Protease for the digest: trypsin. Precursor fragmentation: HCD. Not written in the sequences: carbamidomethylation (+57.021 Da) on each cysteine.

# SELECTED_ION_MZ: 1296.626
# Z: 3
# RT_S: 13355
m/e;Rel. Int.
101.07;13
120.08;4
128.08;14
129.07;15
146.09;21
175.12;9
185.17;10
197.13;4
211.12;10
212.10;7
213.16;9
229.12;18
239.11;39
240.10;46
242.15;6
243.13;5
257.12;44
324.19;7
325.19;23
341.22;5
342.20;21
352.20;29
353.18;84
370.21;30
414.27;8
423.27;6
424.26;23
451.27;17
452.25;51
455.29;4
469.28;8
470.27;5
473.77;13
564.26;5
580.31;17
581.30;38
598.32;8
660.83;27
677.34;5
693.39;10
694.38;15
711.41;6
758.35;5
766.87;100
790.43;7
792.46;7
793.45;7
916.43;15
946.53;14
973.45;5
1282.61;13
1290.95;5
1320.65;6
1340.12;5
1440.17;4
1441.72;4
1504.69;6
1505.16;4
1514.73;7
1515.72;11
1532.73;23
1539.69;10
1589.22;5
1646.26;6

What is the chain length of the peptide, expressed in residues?
33 residues.

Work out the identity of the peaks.
y12++ 766.87, b3-NH3 353.18, b4-NH3 452.25, b2-NH3 240.10, b2 257.12, b2-H2O 239.11, b5-NH3 581.30, b3 370.21, b3-H2O 352.20, y10++ 660.83, y12 1532.73, internal LVE 342.20, internal VE 229.12, b4-H2O 451.27, b5-H2O 580.31, y15++ 916.43, b6-NH3 694.38, y7 946.53, a1 101.07, y7++ 473.77, y21++ 1282.61, y12-NH3 1515.72, y26++ 1539.69, internal LV-CO 185.17, b6-H2O 693.39, internal LV 213.16, y1 175.12, b5 598.32, b4 469.28, b7-NH3 793.45, y12-H2O 1514.73, internal NP 212.10, internal LVE-H2O 324.19, b7-H2O 792.46, y10 1320.65, internal QL 242.15, b6 711.41, internal EL 243.13, internal QLV 341.22, y16++ 973.45, p-NH3+++ 1290.95, internal QLVE 470.27, y5 677.34, y4 564.26, y12-NH3++ 758.35, y22++ 1340.12, imm. F 120.08, internal LVEL 455.29

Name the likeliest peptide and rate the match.
QQLVELVAEQADLEQTFNPSDPDCVDRLLQCTR
Confidence in the match: high
Also possible: none in contention

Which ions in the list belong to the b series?
b2, b3, b4, b5 and b6.

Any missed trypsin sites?
1: after R27.

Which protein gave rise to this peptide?
Apoptosis inhibitor 5 (API5, Q9BZZ5), residues 211 to 243.